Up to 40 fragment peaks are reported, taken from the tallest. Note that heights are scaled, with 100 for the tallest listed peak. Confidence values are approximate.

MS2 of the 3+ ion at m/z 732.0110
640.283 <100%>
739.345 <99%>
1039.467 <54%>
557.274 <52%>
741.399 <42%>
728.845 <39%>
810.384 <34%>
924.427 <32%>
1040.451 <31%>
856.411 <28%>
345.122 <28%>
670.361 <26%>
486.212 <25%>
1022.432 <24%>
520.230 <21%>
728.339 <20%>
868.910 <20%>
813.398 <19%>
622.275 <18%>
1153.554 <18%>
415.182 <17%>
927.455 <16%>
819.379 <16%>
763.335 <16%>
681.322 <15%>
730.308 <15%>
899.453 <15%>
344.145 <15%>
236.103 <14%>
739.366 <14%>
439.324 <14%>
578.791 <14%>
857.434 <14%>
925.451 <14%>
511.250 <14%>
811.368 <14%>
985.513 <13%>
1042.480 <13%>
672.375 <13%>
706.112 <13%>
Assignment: SPC[+57.0215]IVLADADLDNAVEFAHH [very strong]
Protein: Aldehyde dehydrogenase 1A1 (ALDH1A1, P00352)
Protein positions: 274-293
Taxon: Homo sapiens
Precursor neutral mass: 2193.011 Da
Residues the ladder does not order: S1-C3, E16-H20
Annotated peaks: 344.145: int(DLD), 345.122: b3, 415.182: int(DADL), 520.230: y9(2+), 557.274: b5, 622.275: y5-18, 640.283: y5, 670.361: b6, 739.345: y6, 741.399: b7, 810.384: y7, 819.379: y15(2+), 856.411: b8, 868.910: y16(2+), 924.427: y8, 925.451: y17(2+), 927.455: b9, 1022.432: y9-17, 1039.467: y9, 1042.480: b10

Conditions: This one is from Homo sapiens. Sample details: material: esophagogastric junction tissue. Enzyme: trypsin. The instrument was autoflex.